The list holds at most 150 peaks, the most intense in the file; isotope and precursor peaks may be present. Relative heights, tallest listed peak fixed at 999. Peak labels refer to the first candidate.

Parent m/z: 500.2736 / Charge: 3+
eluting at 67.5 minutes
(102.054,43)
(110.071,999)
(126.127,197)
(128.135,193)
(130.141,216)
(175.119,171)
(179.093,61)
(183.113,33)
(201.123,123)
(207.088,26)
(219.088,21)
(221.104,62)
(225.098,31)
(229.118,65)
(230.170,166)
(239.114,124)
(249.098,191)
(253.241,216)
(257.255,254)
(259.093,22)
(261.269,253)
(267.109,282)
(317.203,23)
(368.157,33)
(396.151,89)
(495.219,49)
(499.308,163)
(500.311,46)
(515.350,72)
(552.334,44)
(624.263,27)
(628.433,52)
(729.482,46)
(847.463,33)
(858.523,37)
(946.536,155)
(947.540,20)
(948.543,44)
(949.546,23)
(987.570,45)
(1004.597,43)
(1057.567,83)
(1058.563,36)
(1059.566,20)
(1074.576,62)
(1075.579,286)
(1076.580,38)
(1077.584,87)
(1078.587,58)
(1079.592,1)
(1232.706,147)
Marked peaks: 175.119 is y1, 1004.597 is y6, 552.334 is y7++, 1232.706 is y8, 267.109 is b2, 396.151 is b3, 495.219 is b4, 624.263 is b5, 515.350 is y2-NH3, 628.433 is y3-NH3, 729.482 is y4-NH3, 858.523 is y5-NH3, 987.570 is y6-NH3, 249.098 is b2-H2O, 102.054 is a1, 239.114 is a2, 368.157 is a3, 201.123 is internal EV-CO, 229.118 is internal EV, 259.093 is internal EE, 110.071 is immonium H, 230.170 is tag ion, 126.127 is tag reporter, 128.135 is tag reporter, 130.141 is tag reporter
Putative peptide: [Acetyl]-SHEVEETLK[TMT6plex]R (confidence 0.99)
Modified residues: acetylation on the N-terminus and a TMT 6/10/11-plex tag on K9; Molecular formula: C61[13C]4H108N17[15N]O22; Calculated monoisotopic mass: 1497.7990 Da; Explained intensity: 62%; Bond coverage: 5 of 9; Order not fixed by the main ion series: S1-H2, E6-K9

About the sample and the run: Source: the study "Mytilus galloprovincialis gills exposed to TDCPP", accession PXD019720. Organism(s): Mytilus galloprovincialis. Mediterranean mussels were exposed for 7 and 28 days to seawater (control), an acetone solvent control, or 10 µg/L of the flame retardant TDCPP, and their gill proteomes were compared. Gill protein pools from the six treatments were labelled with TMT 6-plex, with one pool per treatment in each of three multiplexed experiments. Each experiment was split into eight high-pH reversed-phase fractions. Sample conditions: run type: fraction series; material: gills; mixed conditions: control, solvent control (acetone) and TDCPP 10 µg/L at 7 and 28 days; extract: high pH reversed-phase peptide fraction; fraction: fraction 1. The sample was digested using trypsin. The mass spectrometer was LTQ Orbitrap Elite.